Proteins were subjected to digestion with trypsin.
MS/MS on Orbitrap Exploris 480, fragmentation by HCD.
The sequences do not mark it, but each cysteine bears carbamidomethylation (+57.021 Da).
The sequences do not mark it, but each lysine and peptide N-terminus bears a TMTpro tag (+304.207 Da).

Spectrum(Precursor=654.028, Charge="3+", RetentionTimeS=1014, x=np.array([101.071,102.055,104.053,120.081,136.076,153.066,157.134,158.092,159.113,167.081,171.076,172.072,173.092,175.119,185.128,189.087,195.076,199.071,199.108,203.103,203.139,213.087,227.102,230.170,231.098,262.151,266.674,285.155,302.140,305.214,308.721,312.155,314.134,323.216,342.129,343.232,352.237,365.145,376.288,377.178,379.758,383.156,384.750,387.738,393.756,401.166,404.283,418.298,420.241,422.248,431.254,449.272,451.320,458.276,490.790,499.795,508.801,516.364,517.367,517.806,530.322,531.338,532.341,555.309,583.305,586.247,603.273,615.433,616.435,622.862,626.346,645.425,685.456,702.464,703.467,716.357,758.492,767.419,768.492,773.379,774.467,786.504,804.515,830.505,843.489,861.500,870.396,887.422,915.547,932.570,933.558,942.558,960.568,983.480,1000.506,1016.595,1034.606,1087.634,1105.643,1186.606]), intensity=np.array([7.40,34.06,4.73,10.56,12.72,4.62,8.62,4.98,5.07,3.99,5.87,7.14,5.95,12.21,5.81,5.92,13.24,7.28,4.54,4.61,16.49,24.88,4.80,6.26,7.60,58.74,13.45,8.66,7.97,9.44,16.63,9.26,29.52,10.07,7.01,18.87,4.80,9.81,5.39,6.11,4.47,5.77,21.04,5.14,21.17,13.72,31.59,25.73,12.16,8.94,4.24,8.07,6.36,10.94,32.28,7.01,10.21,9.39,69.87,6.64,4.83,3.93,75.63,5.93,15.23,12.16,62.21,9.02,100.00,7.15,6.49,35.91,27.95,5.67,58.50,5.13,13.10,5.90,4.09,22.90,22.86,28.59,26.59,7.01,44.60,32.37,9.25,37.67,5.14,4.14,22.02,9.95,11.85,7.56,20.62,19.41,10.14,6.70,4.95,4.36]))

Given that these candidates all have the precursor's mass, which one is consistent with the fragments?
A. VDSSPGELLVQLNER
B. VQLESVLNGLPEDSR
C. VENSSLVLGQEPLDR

B
Matched fragment ions of the b and y series: 2 for A, 16 for B and 2 for C.

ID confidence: confident
Peak annotations: y1 = 175.119 | y2 = 262.151 | y3 = 377.178 | y5 = 603.273 | y5^2 = 302.140 | y6 = 716.357 | y7 = 773.379 | y8 = 887.422 | y9 = 1000.506 | y11 = 1186.606 | b1 = 404.283 | b2 = 532.341 | b3 = 645.425 | b4 = 774.467 | b5 = 861.500 | b6 = 960.568 | y1-NH3 = 158.092 | y5-NH3 = 586.247 | y8-NH3 = 870.396 | y9-NH3 = 983.480 | b5-H2O = 843.489 | b6-H2O = 942.558 | a1 = 376.288 | a6 = 932.570 | int. LNG = 285.155 | int. PED = 342.129 | Q immonium = 101.071 | E immonium = 102.055 | tag ion = 305.214